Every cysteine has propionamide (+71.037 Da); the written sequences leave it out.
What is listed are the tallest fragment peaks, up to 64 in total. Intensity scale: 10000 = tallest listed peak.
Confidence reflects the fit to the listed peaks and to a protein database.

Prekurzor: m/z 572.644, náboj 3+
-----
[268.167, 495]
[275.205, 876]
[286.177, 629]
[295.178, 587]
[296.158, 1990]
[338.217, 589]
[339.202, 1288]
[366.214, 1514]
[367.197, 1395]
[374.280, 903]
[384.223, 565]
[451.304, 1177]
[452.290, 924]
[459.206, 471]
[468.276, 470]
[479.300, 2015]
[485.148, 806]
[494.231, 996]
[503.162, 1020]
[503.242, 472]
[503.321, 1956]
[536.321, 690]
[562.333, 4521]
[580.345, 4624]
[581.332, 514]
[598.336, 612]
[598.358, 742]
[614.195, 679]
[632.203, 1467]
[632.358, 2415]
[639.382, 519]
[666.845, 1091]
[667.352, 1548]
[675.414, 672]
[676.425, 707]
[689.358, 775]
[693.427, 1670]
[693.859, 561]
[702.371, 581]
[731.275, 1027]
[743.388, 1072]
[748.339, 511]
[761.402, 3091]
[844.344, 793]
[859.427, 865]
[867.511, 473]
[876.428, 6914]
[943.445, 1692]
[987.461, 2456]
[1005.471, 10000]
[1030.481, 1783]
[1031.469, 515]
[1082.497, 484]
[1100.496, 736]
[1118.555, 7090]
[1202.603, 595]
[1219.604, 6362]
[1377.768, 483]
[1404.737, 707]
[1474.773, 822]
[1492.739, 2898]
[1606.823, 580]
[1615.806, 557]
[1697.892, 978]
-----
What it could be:
1. QLAALTLEDEEEVKK	99%
PTMs: none
Chemical formula: C74H126N18O28
Monoisotopic mass: 1714.8989 Da
Bonds covered: 12 of 14
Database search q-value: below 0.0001
Precursor neutral mass: 1714.910 Da
Labelled peaks: y2 at 275.205, y3 at 374.280, y4 at 503.321, y5 at 632.358, y6 at 761.402, y7 at 876.428, y8 at 1005.471, y8²⁺ at 503.242, y9 at 1118.555, y10 at 1219.604, y11²⁺ at 666.845, y12²⁺ at 702.371, y13 at 1474.773, b4 at 384.223, b6 at 598.358, y6-H2O at 743.388, y8-H2O at 987.461, y8-H2O²⁺ at 494.231, y12-NH3²⁺ at 693.859, b3-H2O at 295.178, b3-NH3 at 296.158, b4-H2O at 366.214, b4-NH3 at 367.197, b5-H2O at 479.300, b6-H2O at 580.345, b6-NH3 at 581.332, b7-H2O at 693.427, internal ALT-H2O at 268.167, internal ALT at 286.177, internal TLED at 459.206, internal EDEE at 503.162, y11²⁺ 13C at 667.352

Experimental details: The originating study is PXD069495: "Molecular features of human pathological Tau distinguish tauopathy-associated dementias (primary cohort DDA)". Sample source (organism): Homo sapiens. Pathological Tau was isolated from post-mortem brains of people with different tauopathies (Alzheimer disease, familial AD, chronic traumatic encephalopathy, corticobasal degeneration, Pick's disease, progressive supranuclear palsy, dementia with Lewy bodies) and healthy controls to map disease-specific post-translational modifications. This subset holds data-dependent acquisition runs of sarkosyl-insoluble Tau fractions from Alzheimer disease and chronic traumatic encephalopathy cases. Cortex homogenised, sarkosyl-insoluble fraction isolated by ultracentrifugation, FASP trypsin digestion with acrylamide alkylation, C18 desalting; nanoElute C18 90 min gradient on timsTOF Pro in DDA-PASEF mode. Sample conditions: material: cerebral cortex; clinical group: chronic traumatic encephalopathy; extract: sarkosyl-insoluble fraction. Digested with trypsin. These spectra were measured on timsTOF Pro.